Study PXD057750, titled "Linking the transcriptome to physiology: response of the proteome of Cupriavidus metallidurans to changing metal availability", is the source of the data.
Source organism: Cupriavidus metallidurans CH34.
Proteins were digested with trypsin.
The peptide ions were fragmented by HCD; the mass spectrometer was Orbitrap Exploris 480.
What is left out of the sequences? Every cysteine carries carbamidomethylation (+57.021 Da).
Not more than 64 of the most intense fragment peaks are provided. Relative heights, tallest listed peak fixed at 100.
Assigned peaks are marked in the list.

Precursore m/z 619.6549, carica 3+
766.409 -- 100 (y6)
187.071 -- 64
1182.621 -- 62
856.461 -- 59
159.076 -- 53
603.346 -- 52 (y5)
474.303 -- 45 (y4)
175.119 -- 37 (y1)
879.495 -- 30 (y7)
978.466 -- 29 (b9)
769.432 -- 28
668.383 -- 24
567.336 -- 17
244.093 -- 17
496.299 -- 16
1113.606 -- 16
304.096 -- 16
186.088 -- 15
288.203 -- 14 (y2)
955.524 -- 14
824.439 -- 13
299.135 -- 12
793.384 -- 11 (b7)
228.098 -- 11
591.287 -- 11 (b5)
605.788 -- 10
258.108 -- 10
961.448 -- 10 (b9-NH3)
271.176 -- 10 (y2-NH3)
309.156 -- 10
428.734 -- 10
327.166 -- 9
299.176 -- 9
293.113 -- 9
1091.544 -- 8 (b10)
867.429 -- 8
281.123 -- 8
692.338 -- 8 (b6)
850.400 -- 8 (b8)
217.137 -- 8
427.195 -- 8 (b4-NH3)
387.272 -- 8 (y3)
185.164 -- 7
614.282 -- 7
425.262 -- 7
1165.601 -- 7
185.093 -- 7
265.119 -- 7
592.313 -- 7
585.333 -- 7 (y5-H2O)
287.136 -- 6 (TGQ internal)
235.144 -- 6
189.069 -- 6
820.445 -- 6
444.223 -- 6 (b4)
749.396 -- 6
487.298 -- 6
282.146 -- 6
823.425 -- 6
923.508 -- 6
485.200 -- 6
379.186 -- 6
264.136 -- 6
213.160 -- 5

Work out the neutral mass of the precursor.
Take the m/z, subtract 1.00728, multiply what remains by 3, and you get 1855.943 Da.

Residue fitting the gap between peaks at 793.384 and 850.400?
A residue mass of 57.021, that of glycine (G), matches the observed gap of 57.016.

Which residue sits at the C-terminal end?
R = arginine.

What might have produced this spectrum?
KSNNFTTGQIYESVIR (confidence 0.99)